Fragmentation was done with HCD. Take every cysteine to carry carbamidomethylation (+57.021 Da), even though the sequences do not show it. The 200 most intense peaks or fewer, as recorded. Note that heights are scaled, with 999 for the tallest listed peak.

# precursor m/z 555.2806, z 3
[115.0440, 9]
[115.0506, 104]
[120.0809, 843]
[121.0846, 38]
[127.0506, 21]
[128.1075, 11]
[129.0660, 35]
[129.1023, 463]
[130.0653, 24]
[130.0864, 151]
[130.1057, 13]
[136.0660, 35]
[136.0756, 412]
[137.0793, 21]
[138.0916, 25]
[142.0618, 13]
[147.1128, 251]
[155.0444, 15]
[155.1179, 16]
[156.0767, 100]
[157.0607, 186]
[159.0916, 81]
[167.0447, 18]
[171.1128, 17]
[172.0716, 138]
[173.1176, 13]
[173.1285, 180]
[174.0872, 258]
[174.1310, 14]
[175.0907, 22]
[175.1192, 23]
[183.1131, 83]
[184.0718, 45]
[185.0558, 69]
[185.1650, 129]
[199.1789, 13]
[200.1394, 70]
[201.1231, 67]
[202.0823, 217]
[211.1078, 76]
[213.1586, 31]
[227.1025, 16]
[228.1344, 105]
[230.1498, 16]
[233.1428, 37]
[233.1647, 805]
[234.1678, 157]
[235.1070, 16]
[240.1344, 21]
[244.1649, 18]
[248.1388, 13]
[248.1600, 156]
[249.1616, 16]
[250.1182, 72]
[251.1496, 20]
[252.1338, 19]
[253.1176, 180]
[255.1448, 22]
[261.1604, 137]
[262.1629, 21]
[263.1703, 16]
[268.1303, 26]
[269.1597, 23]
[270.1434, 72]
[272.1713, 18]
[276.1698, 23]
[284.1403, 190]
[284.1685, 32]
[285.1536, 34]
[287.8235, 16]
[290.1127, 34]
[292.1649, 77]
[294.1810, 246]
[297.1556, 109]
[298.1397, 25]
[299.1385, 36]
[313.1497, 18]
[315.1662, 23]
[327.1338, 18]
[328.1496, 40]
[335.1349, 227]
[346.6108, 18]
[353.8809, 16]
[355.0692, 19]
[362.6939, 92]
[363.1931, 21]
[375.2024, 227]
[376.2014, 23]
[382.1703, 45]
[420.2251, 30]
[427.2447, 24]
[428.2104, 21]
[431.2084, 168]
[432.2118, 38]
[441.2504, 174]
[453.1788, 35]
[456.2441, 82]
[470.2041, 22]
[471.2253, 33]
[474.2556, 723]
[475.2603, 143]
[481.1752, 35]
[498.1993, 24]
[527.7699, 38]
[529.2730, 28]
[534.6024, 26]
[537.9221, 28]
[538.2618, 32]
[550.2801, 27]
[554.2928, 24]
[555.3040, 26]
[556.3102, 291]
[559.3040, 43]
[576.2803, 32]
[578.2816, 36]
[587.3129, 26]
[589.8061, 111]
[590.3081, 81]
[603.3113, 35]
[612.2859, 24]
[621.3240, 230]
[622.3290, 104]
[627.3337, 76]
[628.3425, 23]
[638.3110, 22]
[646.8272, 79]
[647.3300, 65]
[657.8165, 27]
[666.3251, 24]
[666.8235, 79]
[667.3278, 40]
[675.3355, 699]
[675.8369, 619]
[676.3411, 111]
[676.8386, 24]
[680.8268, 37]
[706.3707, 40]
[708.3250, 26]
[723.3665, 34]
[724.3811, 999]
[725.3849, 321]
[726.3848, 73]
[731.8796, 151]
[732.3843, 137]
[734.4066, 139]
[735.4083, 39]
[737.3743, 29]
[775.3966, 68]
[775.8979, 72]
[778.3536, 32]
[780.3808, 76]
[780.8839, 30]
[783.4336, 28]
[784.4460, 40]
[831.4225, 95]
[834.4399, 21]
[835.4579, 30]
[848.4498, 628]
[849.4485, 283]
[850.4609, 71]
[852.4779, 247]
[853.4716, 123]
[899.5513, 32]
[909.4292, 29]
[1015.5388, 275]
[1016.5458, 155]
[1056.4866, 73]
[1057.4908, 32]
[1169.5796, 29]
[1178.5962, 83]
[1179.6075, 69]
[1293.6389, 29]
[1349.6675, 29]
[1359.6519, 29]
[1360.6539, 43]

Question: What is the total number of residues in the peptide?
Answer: 13 residues long.

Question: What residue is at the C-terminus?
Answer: Lysine (K)

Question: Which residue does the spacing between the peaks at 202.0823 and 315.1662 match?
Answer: The gap is 113.0839, which matches leucine or isoleucine (L/I), residue mass 113.0841.

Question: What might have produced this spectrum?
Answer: NSIGNYYKPWFFK (prob. 99%)

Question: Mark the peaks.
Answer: 120.0809 imm(F); 121.0846 imm(F) iso1; 129.1023 y1-H2O; 130.0864 y1-NH3; 130.1057 y1-H2O iso1; 136.0756 imm(Y); 137.0793 imm(Y) iso1; 147.1128 y1; 159.0916 imm(W); 171.1128 internal IG; 172.0716 internal GN; 173.1285 internal SI-CO; 174.0872 a2; 174.1310 internal SI-CO iso1; 175.0907 a2 iso1; 183.1131 internal SI-H2O; 184.0718 b2-H2O; 185.0558 b2-NH3; 201.1231 internal SI; 202.0823 b2; 276.1698 y2-H2O; 284.1403 internal PW; 285.1536 internal IGN; 292.1649 internal YK; 294.1810 y2; 297.1556 b3-H2O; 298.1397 b3-NH3; 299.1385 internal YY-CO; 315.1662 b3; 327.1338 internal YY; 335.1349 internal GNY; 362.6939 y5^2; 363.1931 y5^2 iso1; 431.2084 internal PWF; 432.2118 internal PWF iso1; 441.2504 y3; 498.1993 internal GNYY; 559.3040 internal KPWF; 589.8061 y8^2; 590.3081 y8^2 iso1; 627.3337 y4; 628.3425 y4 iso1; 638.3110 y9-NH3^2; 646.8272 y9^2; 647.3300 y9^2 iso1; 666.8235 y10-NH3^2; 667.3278 y10-NH3^2 iso1; 675.3355 y10^2; 675.8369 y10^2 iso1; 676.3411 y10^2 iso2; 676.8386 y10^2 iso3; 723.3665 y11-NH3^2; 724.3811 y5; 725.3849 y5 iso1; 726.3848 y5 iso2; 731.8796 y11^2; 732.3843 y11^2 iso1; 775.3966 y12^2; 775.8979 y12^2 iso1; 835.4579 y6-NH3; 852.4779 y6; 1015.5388 y7; 1016.5458 y7 iso1; 1178.5962 y8; 1179.6075 y8 iso1; 1349.6675 y10

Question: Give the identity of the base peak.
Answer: The m/z 724.3811 peak is y5, meaning the last 5 residues (PWFFK), charge 1+.

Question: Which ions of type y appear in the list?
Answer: y1, y2, y3, y4, y5, y6, y7, y8, y9, y10, y11 and y12.

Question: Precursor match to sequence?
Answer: Expected m/z 555.2804; deviation +0.3 ppm.